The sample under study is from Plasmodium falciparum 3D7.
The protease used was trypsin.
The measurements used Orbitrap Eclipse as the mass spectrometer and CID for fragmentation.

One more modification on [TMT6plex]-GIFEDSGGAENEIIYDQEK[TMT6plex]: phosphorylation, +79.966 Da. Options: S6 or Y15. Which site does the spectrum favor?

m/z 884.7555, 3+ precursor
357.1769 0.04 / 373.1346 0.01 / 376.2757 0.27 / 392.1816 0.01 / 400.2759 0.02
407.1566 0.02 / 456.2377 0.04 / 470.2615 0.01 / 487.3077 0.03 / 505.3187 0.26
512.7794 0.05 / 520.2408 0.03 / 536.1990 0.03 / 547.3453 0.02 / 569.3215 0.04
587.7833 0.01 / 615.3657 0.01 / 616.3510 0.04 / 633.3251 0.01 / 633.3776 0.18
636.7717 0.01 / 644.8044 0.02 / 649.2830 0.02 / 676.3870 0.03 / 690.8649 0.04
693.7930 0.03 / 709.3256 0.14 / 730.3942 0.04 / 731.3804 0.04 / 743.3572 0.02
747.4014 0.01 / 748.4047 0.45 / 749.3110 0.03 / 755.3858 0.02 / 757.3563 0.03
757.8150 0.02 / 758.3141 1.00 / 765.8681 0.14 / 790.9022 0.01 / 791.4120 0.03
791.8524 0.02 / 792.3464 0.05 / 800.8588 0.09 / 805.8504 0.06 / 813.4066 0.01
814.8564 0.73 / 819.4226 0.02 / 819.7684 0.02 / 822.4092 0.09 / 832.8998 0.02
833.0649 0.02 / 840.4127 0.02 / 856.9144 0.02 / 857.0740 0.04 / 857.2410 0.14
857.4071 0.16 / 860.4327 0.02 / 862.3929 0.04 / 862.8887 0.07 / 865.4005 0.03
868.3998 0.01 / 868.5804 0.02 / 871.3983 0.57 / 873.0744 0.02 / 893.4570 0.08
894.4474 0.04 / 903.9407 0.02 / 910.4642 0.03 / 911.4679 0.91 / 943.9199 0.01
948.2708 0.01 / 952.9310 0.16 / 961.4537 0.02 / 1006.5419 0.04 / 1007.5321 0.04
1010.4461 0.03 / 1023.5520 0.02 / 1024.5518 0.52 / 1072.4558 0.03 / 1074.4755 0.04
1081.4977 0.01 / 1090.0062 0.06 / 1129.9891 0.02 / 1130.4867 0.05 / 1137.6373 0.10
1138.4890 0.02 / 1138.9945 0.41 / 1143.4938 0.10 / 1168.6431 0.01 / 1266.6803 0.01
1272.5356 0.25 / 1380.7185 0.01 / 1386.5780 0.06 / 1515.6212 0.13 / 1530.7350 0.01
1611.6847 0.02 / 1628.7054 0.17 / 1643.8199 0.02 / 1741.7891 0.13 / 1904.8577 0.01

The fragment evidence, y5 at 911.4679, y6 at 1024.5518 and b10 at 1272.5356, agrees with S6 but not with Y15. The site is S6: [TMT6plex]-GIFEDS[Phospho]GGAENEIIYDQEK[TMT6plex].

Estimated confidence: confident
Peak annotations: int(NEI) = 357.1769, int(ENE) = 373.1346, y1 = 376.2757, int(IYD) = 392.1816, b2 = 400.2759, int(YDQ) = 407.1566, y5++ = 456.2377, int(NEII) = 470.2615, y2-H2O = 487.3077, y2 = 505.3187, y6++ = 512.7794, int(IYDQ) = 520.2408, int(YDQE) = 536.1990, b3 = 547.3453, y7++ = 569.3215, y3-H2O = 615.3657, y3-NH3 = 616.3510, y3 = 633.3776, b4 = 676.3870, y9++ = 690.8649, y4-H2O = 730.3942, y4-NH3 = 731.3804, y4 = 748.4047, y10++ = 755.3858, y11++ = 790.9022, b5 = 791.4120, y12++ = 819.4226, b6-H3PO4 = 860.4327, y5-H2O = 893.4570, y5-NH3 = 894.4474, y5 = 911.4679, y6-H2O = 1006.5419, y6-NH3 = 1007.5321, y6 = 1024.5518, b8 = 1072.4558, y7 = 1137.6373, b9 = 1143.4938, y8 = 1266.6803, b10 = 1272.5356, y9 = 1380.7185, b11 = 1386.5780, b12 = 1515.6212, b13-H3PO4 = 1530.7350, b13-NH3 = 1611.6847, b13 = 1628.7054, b14-H3PO4 = 1643.8199, b14 = 1741.7891, b15 = 1904.8577